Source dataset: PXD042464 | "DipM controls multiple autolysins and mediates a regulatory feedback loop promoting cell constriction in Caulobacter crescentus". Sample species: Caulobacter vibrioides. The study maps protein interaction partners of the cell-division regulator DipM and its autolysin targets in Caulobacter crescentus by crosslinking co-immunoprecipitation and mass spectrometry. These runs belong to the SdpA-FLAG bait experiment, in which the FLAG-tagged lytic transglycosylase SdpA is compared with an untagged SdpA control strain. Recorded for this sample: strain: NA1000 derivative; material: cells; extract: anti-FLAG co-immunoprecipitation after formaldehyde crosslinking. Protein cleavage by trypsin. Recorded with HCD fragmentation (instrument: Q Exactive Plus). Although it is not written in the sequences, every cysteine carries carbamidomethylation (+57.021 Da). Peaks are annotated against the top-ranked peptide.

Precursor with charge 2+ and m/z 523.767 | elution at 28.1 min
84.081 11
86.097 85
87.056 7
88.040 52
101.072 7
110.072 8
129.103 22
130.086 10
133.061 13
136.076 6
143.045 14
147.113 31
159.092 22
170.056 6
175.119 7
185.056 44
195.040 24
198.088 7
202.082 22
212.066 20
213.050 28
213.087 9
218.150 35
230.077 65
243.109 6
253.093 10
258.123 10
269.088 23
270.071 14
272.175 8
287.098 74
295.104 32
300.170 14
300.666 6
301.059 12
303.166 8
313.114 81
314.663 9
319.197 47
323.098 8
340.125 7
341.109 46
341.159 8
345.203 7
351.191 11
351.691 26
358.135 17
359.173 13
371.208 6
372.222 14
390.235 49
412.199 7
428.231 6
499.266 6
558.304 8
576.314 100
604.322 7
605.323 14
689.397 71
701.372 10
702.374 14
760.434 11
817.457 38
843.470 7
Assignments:
* 147.11 = y1 +K
* 218.15 = y2 +A
* 319.20 = y3 +T
* 390.24 = y4 +A
* 576.31 = y5 +W
* 689.40 = y6 +I
* 345.20 = y6²⁺
* 760.43 = y7 +A
* 817.46 = y8 +G
* 230.08 = b2 +DN
* 287.10 = b3 +G
* 358.14 = b4 +A
* 129.10 = y1-H2O
* 130.09 = y1-NH3
* 372.22 = y4-H2O
* 558.30 = y5-H2O
* 212.07 = b2-H2O
* 213.05 = b2-NH3
* 269.09 = b3-H2O
* 270.07 = b3-NH3
* 340.13 = b4-H2O
* 341.11 = b4-NH3
* 88.04 = a1
* 202.08 = a2
* 243.11 = int NGA
* 258.12 = int WA
* 272.18 = int IW-CO
* 300.17 = int IW
* 341.16 = int WAT-H2O
* 359.17 = int WAT
* 371.21 = int AIW
* 428.23 = int GAIW
* 84.08 = immonium K-NH3
* 86.10 = immonium L/I
* 87.06 = immonium N
* 159.09 = immonium W
Rank 1: DNGAIWATAK (prob. 0.99)
Theoretical neutral mass: 1045.5193 Da
Intensity explained: 71%
Observed mass: 1045.519 Da
Order not shown by the fragments: D1-N2